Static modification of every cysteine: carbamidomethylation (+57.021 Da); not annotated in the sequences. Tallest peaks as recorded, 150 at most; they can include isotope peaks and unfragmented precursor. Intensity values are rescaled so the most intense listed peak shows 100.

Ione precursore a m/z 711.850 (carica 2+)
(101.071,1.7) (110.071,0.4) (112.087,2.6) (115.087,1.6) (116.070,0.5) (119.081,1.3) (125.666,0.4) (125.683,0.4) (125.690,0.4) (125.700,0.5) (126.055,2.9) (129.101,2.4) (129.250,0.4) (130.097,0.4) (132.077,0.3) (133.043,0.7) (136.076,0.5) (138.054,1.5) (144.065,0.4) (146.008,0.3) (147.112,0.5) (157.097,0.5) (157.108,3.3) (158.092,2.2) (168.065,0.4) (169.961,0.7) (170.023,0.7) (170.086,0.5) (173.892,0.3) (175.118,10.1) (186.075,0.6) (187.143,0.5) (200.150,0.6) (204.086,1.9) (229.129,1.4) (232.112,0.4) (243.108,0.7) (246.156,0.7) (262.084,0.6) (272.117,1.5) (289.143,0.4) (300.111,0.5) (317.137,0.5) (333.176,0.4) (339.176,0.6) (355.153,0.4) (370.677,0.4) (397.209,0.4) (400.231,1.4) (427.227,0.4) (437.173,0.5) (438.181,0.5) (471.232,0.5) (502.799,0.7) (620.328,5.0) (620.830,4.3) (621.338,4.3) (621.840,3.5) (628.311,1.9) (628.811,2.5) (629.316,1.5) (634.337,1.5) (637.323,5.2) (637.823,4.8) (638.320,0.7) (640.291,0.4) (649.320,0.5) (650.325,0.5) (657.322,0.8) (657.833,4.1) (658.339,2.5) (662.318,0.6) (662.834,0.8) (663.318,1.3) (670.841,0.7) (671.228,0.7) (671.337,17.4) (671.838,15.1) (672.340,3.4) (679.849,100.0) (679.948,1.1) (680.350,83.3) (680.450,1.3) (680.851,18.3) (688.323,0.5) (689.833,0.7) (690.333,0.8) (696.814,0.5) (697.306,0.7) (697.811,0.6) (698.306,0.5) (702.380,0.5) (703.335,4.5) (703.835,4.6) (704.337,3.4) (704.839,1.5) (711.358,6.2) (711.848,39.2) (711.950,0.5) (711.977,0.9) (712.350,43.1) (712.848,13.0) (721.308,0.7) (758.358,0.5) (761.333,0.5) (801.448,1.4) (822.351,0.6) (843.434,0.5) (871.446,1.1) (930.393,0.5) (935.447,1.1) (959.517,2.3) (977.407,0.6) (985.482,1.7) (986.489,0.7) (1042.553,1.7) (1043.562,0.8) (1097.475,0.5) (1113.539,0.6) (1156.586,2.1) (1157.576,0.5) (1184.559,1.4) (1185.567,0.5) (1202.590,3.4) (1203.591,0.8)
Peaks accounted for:
175.118	y1+ +R
246.156	y2+ +A
702.380	y6+
801.448	y7+ +V
959.517	y9+ +GT
317.137	b2+ +RC
721.308	b6+
822.351	b7+ +T
935.447	b8+ +L
157.108	y1-H2O+
158.092	y1-NH3+
229.129	y2-NH3+
471.232	y4-NH3+
1202.590	y11-CH4SO+
300.111	b2-NH3+
758.358	b7-CH4SO+
871.446	b8-CH4SO+
985.482	b9-CH4SO+
1113.539	b10-CH4SO+
289.143	a2+
679.849	p-CH4SO++
703.335	p-NH3++
711.848	p++
101.071	Imm-Q
112.087	Imm-R-NH3
133.043	Imm-C(cam)
680.350	p-CH4SO++ iso1
680.851	p-CH4SO++ iso2
703.835	p-NH3++ iso1
704.337	p-NH3++ iso2
704.839	p-NH3++ iso3
712.350	p++ iso1
712.848	p++ iso2
986.489	b9-CH4SO+ iso1
1203.591	y11-CH4SO+ iso1
Putative IDs: {"RCM[Oxidation]GTVTLNQAR": "90%"}
Formula: C55H99N21O19S2; Monoisotopic mass: 1421.6868 Da; Backbone bonds with an ion: 8 of 11; From protein: Cathelicidin antimicrobial peptide (CAMP, P49913); Position in protein: 107-118; Species: Homo sapiens; Observed mass: 1421.685 Da

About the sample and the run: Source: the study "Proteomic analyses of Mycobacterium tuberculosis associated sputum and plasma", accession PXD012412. The study covers Mycobacterium tuberculosis and Homo sapiens. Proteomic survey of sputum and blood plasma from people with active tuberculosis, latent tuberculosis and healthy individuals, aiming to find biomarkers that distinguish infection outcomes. Sample conditions: extract: FASP tryptic digest. Peptides were generated by digestion with trypsin. Mass spectrometer Q Exactive, fragmentation HCD.